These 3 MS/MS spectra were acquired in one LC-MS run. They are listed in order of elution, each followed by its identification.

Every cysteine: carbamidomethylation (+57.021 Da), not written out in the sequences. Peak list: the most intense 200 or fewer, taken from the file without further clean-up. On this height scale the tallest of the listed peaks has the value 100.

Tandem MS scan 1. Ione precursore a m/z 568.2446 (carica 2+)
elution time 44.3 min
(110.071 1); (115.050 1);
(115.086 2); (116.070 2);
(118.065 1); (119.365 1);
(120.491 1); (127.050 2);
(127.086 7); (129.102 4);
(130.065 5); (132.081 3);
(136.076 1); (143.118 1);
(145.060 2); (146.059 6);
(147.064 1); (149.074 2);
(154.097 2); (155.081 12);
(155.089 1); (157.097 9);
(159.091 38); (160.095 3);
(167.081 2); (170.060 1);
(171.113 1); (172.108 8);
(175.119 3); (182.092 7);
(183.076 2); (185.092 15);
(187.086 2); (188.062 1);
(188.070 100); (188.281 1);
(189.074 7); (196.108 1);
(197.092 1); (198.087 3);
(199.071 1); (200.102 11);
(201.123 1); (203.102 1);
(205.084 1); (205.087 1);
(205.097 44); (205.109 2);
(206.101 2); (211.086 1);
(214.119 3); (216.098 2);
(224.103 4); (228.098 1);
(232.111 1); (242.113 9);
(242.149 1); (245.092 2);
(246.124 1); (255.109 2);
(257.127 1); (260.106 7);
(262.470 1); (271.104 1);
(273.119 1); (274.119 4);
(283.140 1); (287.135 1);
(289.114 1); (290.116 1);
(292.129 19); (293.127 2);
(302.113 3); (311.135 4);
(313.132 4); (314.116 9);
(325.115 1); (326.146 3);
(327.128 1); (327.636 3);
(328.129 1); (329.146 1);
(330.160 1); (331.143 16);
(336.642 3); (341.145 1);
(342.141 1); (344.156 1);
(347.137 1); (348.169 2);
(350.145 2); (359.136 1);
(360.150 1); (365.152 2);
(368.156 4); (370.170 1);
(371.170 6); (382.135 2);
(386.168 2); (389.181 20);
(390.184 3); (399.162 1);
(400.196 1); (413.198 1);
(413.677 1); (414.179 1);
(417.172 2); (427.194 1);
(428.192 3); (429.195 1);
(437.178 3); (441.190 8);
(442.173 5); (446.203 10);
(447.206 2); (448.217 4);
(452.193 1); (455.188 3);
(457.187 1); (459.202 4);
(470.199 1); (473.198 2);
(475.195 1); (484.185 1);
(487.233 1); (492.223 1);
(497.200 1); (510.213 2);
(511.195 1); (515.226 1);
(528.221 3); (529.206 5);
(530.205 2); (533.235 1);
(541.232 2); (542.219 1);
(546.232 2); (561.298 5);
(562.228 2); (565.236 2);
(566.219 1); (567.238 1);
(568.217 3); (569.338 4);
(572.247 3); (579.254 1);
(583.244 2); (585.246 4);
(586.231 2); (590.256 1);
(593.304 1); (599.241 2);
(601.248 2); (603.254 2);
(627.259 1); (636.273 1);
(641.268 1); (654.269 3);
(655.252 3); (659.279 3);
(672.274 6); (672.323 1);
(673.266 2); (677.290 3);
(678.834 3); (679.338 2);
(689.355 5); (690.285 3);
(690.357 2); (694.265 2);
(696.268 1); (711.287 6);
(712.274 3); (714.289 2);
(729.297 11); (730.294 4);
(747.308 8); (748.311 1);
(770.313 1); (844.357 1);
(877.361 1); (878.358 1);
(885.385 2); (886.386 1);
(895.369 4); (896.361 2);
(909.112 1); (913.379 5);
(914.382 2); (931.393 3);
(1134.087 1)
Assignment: QAMQSGSGPSW, secure
Precursor mass error: -1.5 ppm
Assigned peaks: {"205.097": "y1 +W", "292.129": "y2 +S", "389.181": "y3 +P", "446.203": "y4 +G", "533.235": "y5 +S", "590.256": "y6 +G", "677.290": "y7 +S", "200.102": "b2 +QA", "331.143": "b3 +M", "459.202": "b4 +Q", "546.232": "b5 +S", "603.254": "b6 +G", "690.285": "b7 +S", "747.308": "b8 +G", "844.357": "b9 +P", "931.393": "b10 +S", "187.086": "y1-H2O", "274.119": "y2-H2O", "371.170": "y3-H2O", "428.192": "y4-H2O", "515.226": "y5-H2O", "572.247": "y6-H2O", "659.279": "y7-H2O", "182.092": "b2-H2O", "183.076": "b2-NH3", "313.132": "b3-H2O", "314.116": "b3-NH3", "441.190": "b4-H2O", "442.173": "b4-NH3", "528.221": "b5-H2O", "529.206": "b5-NH3", "585.246": "b6-H2O", "586.231": "b6-NH3", "672.274": "b7-H2O", "673.266": "b7-NH3", "729.297": "b8-H2O", "913.379": "b10-H2O", "172.108": "a2", "127.050": "internal SG-H2O", "127.086": "internal GP-CO", "145.060": "internal SG", "155.081": "internal GP", "157.097": "internal PS-CO", "167.081": "internal PS-H2O", "185.092": "internal PS", "198.087": "internal QS-H2O", "216.098": "internal QS", "224.103": "internal SGP-H2O", "232.111": "internal MQ-CO", "242.113": "internal SGP", "255.109": "internal QSG-H2O", "260.106": "internal MQ", "273.119": "internal QSG", "289.114": "internal SGSG", "329.146": "internal SGPS", "347.137": "internal MQS", "360.150": "internal QSGS", "159.091": "Imm-W", "160.095": "Imm-W isotope", "206.101": "y1 isotope", "390.184": "y3 isotope", "429.195": "y4-H2O isotope", "447.206": "y4 isotope", "530.205": "b5-NH3 isotope", "748.311": "b8 isotope", "914.382": "b10-H2O isotope"}

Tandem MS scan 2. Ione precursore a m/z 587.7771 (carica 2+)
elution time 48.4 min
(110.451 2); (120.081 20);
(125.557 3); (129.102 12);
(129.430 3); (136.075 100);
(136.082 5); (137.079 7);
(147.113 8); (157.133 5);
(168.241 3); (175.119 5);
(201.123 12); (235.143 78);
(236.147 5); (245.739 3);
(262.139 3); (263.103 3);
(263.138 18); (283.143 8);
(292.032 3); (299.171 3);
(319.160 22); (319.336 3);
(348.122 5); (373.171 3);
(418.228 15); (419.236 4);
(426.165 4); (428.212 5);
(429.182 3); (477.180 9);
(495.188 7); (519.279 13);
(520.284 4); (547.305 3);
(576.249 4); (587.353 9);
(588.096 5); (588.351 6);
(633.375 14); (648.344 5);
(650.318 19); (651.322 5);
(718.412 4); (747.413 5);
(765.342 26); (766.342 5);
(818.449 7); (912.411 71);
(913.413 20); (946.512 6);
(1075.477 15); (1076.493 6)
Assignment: VYFDMTVGDK, secure
Precursor mass error: +1.7 ppm
Assigned peaks: {"147.113": "y1 +K", "262.139": "y2 +D", "319.160": "y3 +G", "418.228": "y4 +V", "519.279": "y5 +T", "650.318": "y6 +M", "765.342": "y7 +D", "912.411": "y8 +F", "1075.477": "y9 +Y", "263.138": "b2 +VY", "129.102": "y1-H2O", "235.143": "a2", "201.123": "internal TV", "263.103": "internal FD", "348.122": "internal DMT", "373.171": "internal TVGD", "426.165": "internal YFD", "495.188": "internal FDMT", "120.081": "Imm-F", "136.075": "Imm-Y", "137.079": "Imm-Y isotope", "236.147": "a2 isotope", "520.284": "y5 isotope", "651.322": "y6 isotope", "766.342": "y7 isotope", "913.413": "y8 isotope"}

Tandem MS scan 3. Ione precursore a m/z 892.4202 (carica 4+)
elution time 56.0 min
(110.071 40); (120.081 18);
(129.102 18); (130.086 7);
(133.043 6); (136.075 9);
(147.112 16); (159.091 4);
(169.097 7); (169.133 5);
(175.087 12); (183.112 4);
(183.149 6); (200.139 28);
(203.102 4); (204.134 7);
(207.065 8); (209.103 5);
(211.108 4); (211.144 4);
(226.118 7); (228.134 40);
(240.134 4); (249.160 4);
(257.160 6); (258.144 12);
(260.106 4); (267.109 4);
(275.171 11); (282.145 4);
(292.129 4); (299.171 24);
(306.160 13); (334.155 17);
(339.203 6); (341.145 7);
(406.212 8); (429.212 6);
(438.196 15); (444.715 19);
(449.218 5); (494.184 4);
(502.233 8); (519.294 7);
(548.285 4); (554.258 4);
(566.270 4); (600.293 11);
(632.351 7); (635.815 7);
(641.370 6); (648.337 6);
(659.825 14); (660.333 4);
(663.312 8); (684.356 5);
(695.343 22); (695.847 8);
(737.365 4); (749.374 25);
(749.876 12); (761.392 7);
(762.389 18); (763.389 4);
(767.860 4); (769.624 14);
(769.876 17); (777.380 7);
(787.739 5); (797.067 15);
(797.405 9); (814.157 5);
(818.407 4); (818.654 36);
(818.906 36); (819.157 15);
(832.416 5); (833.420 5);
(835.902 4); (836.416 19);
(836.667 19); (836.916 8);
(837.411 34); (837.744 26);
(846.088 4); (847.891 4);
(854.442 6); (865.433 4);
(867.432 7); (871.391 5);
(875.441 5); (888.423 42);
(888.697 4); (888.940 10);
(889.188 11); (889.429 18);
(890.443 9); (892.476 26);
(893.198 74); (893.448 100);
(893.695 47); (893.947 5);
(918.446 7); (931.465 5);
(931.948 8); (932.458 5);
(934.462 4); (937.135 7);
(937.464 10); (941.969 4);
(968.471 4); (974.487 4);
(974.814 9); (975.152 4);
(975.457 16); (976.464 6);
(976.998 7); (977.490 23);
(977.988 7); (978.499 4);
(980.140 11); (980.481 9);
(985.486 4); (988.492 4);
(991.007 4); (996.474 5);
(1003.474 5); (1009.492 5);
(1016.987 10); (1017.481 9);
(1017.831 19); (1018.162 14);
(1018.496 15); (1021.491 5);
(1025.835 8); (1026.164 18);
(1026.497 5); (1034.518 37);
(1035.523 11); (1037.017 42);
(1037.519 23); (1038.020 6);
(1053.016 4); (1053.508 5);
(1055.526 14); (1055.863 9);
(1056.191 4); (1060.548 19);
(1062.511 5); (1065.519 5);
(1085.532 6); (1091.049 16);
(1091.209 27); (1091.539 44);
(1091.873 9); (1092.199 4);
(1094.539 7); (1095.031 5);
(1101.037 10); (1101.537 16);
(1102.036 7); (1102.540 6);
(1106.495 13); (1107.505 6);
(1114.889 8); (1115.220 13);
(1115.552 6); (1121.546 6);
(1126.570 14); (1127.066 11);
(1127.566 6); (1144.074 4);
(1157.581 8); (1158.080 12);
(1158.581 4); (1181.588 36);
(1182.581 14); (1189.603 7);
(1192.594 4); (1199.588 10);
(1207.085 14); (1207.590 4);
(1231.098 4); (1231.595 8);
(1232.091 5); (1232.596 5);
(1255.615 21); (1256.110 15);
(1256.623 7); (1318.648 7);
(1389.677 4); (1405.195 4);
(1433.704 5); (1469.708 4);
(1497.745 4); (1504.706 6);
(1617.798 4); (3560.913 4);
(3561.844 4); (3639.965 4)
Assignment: FWCTWQTDRGDKLPLGAPALM[Oxidation]MSPQDVNMGK, probable
Precursor mass error: -2.7 ppm
Assigned peaks: {"147.112": "y1 +K", "204.134": "y2 +G", "449.218": "y4 +NM", "548.285": "y5 +V", "663.312": "y6 +D", "888.423": "y8 +PQ", "444.715": "y8²⁺", "975.457": "y9 +S", "1106.495": "y10 +M", "767.860": "y14²⁺", "334.155": "b2 +FW", "494.184": "b3 +C", "847.891": "b13²⁺", "1016.987": "b17²⁺", "1065.519": "b18²⁺ +P", "1101.037": "b19²⁺ +A", "1157.581": "b20²⁺ +L", "1231.098": "b21²⁺ +M[Oxidation]", "129.102": "y1-H2O", "130.086": "y1-NH3", "871.391": "y8-NH3", "306.160": "a2", "120.081": "Imm-F", "133.043": "Imm-C(cam)", "159.091": "Imm-W", "976.464": "y9 isotope", "1017.481": "b17²⁺ isotope", "1101.537": "b19²⁺ isotope", "1102.036": "b19²⁺ 2nd isotope", "1102.540": "b19²⁺ 3rd isotope", "1107.505": "y10 isotope", "1158.080": "b20²⁺ isotope", "1158.581": "b20²⁺ 2nd isotope", "1231.595": "b21²⁺ isotope", "1232.091": "b21²⁺ 2nd isotope", "1232.596": "b21²⁺ 3rd isotope"}
Looks chimeric with: NLAPVHEGGGKPPQDPLSSAIDAHFGSLEELMQK [z=4] - b2 228.134, y2 275.171, b3 299.171, y3 406.212, y4 519.294, b6 632.351, y5 648.337, b7 761.392, y6 777.380, b9 875.441, b10 932.458, y9 1034.518, b11 1060.548, y10 1181.588, y11 1318.648, y12 1389.677, b15 1497.745, y13 1504.706, y14 1617.798

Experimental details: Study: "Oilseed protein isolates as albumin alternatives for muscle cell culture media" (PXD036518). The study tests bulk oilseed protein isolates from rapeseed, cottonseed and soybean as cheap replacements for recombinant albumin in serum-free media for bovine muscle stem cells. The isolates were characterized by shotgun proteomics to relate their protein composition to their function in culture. Alkaline extraction (pH 12.5), acid precipitation (pH 4.5), resolubilization at pH 7.2, 3 kDa ultrafiltration; DTT/IAA, S-trap trypsin digestion; nanoLC C18 100-min gradient, Orbitrap Exploris 480 DDA. Recorded for this sample: organism: Brassica napus; material: rapeseed protein isolate; extract: alkaline extraction, acid precipitation, soluble at pH 7.2, ultrafiltration 3 kDa. Proteins were subjected to digestion with trypsin. Fragment spectra were generated by HCD and measured on Orbitrap Exploris 480.